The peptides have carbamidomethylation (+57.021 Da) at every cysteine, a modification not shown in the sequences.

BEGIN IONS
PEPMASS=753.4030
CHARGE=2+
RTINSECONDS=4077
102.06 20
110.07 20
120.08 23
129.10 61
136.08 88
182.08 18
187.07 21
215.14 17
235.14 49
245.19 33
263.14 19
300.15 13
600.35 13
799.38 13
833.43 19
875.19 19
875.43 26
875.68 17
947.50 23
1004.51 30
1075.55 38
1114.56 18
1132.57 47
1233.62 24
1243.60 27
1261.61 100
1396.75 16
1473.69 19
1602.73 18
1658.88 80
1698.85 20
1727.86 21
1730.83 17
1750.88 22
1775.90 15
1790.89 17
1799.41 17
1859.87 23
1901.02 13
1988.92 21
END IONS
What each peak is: E immonium 102.06 | Y immonium 136.08 | y2 245.19 | int. GEL 300.15 | b6 600.35 | b9 947.50 | b10 1004.51 | b11 1075.55 | b12-H2O 1114.56 | b12 1132.57 | a13 1233.62 | b13-H2O 1243.60 | b13 1261.61
Interpretation: LGTTRAPSYGAGELL
P(correct): 0.90
Chemical formula: C66H108N18O22 | Theoretical neutral mass: 1504.7886 Da | Cleavages seen: 6 of 14 | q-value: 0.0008 | Source protein: Desmin (Des, P31001) | Residues: 74-88 | Organism: Mus musculus | Measured neutral mass: 1504.791 Da | Order not fixed by the main ion series: L1-A6, P7-Y9

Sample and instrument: Material from Mus musculus was analysed. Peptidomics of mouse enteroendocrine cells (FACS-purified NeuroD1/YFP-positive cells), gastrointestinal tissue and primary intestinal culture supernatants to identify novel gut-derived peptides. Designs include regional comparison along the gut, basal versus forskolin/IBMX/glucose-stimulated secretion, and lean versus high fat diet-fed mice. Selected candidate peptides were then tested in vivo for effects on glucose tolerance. Protease treatment was omitted before the peptides were measured. The instrument in this experiment was Q Exactive.